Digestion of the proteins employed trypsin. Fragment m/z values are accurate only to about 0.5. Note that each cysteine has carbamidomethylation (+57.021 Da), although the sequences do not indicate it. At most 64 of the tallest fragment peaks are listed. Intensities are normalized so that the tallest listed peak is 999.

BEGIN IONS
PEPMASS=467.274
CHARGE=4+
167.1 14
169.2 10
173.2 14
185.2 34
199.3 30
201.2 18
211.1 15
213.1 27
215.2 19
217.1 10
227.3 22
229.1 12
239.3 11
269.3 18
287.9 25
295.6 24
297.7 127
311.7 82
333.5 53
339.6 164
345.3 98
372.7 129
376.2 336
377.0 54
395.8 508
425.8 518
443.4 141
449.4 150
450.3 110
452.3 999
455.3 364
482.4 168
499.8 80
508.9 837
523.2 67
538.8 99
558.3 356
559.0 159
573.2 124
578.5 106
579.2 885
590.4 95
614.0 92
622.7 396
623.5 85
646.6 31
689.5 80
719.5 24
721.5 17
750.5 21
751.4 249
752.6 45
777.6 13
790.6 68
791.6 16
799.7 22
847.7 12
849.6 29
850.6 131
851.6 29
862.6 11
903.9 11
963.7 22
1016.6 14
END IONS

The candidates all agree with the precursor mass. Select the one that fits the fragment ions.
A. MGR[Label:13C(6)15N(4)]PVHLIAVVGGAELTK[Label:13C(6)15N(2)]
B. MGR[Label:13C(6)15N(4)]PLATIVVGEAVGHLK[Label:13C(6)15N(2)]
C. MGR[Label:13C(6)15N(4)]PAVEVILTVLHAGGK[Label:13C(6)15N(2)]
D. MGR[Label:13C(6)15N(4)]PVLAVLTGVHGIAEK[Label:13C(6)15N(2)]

MGR[Label:13C(6)15N(4)]PAVEVILTVLHAGGK[Label:13C(6)15N(2)], candidate C. For the b and y ions, the match counts are 4 for A, 10 for B, 27 for C and 4 for D.

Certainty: 99%
Marked peaks:
m/z 269.3: y3
m/z 311.7: b6(2+)
m/z 345.3: y7(2+)
m/z 372.7: y11(3+)
m/z 376.2: b7(2+)
m/z 395.8: y8(2+)
m/z 425.8: b8(2+)
m/z 452.3: b4 or y9(2+)
m/z 482.4: b9(2+)
m/z 508.9: y10(2+)
m/z 538.8: b10(2+)
m/z 558.3: y11(2+)
m/z 579.2: y17(3+)
m/z 590.4: y6
m/z 614.0: y12-H2O(2+)
m/z 622.7: y12(2+)
m/z 689.5: y7
m/z 751.4: b7
m/z 752.6: b7+i
m/z 790.6: y8
m/z 791.6: y8+i
m/z 799.7: b15(2+)
m/z 850.6: b8
m/z 851.6: b8+i
m/z 963.7: b9